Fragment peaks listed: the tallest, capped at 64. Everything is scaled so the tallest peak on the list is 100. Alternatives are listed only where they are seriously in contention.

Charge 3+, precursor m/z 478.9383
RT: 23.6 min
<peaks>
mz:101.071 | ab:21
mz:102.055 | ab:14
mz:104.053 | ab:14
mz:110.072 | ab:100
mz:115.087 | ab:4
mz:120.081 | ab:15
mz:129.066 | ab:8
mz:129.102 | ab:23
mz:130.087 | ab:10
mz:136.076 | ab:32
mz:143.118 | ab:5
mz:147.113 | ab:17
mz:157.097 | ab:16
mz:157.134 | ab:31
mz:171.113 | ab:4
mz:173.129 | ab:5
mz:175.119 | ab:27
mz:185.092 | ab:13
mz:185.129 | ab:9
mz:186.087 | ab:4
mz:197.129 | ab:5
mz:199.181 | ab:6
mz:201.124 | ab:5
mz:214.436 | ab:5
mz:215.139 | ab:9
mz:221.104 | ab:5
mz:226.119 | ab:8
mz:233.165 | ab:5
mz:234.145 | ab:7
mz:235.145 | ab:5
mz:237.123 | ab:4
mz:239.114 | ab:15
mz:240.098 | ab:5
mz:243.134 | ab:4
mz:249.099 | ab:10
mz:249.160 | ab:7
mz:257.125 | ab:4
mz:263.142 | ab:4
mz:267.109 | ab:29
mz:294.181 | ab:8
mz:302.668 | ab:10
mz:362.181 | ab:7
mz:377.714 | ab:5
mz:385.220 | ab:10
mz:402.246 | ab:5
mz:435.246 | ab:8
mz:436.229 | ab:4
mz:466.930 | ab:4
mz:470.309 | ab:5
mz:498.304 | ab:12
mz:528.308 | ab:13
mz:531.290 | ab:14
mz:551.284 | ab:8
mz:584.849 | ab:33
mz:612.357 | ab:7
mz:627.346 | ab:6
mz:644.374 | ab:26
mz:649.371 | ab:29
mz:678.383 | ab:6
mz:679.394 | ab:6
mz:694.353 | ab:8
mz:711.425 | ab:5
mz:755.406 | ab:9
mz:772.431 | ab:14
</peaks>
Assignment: HEIGQAAVNALRR
Estimated confidence: 0.90
PTMs: none; Elemental formula: C60H103N23O18; Calculated monoisotopic mass: 1433.7851 Da; Error: +5.5 ppm; Cleavages seen: 4 of 12; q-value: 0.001; Neutral mass: 1433.793 Da
Ion assignments: imm H (110.072), y11^2 (584.849), y12^2 (649.371), b2 (267.109), y1 (175.119), imm Q (101.071), a2 (239.114), imm E (102.055), y10^2 (528.308), b2-H2O (249.099), y5-NH3 (612.357), b3-H2O (362.181), y6-NH3 (711.425), int GQA (257.125)
Probably co-isolated: SPQLENLR (2+), giving b2 (185.092), y3 (402.246), y4 (531.290), y5 (644.374), y6 (772.431)

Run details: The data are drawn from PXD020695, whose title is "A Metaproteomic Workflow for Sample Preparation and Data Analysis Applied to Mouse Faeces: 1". Sample conditions: organism: mouse gut metagenome; material: faeces. Enzyme used for proteolysis: trypsin. Acquisition: HCD on Q Exactive HF.